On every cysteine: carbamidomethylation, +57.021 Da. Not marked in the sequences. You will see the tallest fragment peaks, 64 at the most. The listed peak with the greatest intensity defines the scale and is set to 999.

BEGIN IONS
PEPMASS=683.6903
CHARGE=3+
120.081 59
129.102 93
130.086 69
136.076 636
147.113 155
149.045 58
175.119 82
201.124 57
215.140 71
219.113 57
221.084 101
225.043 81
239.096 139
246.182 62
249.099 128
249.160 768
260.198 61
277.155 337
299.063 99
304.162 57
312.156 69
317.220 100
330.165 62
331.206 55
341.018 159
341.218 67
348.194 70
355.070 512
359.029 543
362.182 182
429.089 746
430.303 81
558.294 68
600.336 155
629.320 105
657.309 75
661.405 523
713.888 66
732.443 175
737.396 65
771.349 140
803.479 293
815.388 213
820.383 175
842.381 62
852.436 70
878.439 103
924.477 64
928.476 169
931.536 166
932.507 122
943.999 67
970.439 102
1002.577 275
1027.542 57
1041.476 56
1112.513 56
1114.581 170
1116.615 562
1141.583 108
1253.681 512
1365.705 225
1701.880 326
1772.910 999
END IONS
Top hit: YLAFETAHNAQAAPIIYR (confident)
Elemental formula: C95H141N25O26 | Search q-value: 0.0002 | Source protein: U3 small nucleolar RNA-associated protein 6 homolog (LOC113497239, A0A7E5VWM0) | Protein positions: 525-542 | Protein's organism: Trichoplusia ni | Observed mass: 2048.049 Da
What each peak is:
m/z 120.081: imm(F)
m/z 136.076: imm(Y)
m/z 175.119: y1
m/z 219.113: int AF
m/z 249.160: a2
m/z 277.155: b2
m/z 331.206: y5^2
m/z 348.194: b3
m/z 661.405: y5
m/z 732.443: y6
m/z 803.479: y7
m/z 878.439: y16-NH3^2
m/z 931.536: y8
m/z 1002.577: y9
m/z 1116.615: y10
m/z 1253.681: y11
m/z 1701.880: y15
m/z 1772.910: y16

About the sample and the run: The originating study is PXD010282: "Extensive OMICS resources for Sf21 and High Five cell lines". The study's record names Spodoptera frugiperda and Trichoplusia ni. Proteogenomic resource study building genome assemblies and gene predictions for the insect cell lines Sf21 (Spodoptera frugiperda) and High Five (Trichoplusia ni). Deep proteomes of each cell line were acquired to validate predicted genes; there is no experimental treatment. Conditions of this sample: strain: High Five; material: cells; extract: tryptic peptides, high pH reversed-phase prefractionated; method: MaxQuant Andromeda peak list, HCD FTMS. The digest was prepared with trypsin. Charge deconvolution was applied to those fragments whose charge was readable.